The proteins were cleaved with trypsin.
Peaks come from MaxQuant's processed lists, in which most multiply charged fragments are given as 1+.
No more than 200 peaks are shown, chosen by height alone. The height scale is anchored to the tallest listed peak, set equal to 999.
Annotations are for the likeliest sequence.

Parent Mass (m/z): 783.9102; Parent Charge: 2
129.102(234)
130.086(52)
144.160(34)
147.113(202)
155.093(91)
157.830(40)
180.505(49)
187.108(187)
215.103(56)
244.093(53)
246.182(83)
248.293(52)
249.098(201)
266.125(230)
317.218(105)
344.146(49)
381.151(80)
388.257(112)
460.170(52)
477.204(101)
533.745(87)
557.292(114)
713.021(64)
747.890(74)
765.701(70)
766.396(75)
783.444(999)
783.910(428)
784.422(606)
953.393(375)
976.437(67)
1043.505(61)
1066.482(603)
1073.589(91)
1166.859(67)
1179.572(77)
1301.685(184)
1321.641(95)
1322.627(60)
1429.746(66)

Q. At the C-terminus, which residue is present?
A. Lysine, i.e. K.

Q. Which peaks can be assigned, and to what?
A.
- 1066.482: b(9)
- 783.910: parent(2+)
- 953.393: b(8)
- 129.102: y(1)-H2O
- 266.125: b(2)
- 147.113: y(1)
- 249.098: b(2)-NH3
- 1301.685: y(12)
- 388.257: y(4)
- 317.218: y(3)
- 477.204: b(8)(2+)
- 1321.641: b(12)
- 1073.589: y(10)
- 533.745: b(9)(2+)
- 246.182: y(2)
- 381.151: b(3)
- 1179.572: b(10)
- 1429.746: y(13)
- 244.093: int QD
- 130.086: y(1)-NH3
- 460.170: int TNED

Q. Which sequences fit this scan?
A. HQDITNEDLLAAVK
Posterior probability: 0.99
Competing matches: none close

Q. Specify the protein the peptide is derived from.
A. Vacuolar-sorting protein SNF8 (LOC113499893, A0A7E5W7S4, Trichoplusia ni), residues 136 to 149.

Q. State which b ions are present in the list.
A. b2, b3, b8, b9, b10 and b12.